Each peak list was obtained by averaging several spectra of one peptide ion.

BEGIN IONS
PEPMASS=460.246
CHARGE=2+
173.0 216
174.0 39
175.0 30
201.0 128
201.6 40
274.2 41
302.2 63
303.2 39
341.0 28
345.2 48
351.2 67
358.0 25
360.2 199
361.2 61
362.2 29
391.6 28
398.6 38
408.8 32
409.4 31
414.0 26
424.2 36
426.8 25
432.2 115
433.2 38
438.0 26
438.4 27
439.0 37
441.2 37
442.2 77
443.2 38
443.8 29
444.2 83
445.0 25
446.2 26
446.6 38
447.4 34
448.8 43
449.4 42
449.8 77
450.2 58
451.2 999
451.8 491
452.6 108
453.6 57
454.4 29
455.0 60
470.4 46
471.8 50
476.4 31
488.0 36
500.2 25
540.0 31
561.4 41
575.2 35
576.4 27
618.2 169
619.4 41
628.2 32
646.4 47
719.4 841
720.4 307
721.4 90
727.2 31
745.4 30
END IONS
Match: SITGESAVR (prob. 99%)
PTMs: none
Formula: C37H66N12O15
Calculated monoisotopic mass: 918.4771 Da
Matched intensity: 57%
Peak identities: a2 = 173.0; b2 = 201.0; b3 = 302.2; y3 = 345.2; y7 2+ = 360.2; y4 = 432.2; y4 13C = 433.2; parent-H2O 2+ = 451.2; b6 = 575.2; y6 = 618.2; b7-H2O = 628.2; b7 = 646.4; y7 = 719.4; y7 13C = 720.4; b8 = 745.4

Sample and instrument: The sample was obtained from Danio rerio. Precursor fragmentation: CID. Expect fragment mass errors of up to 0.5 m/z.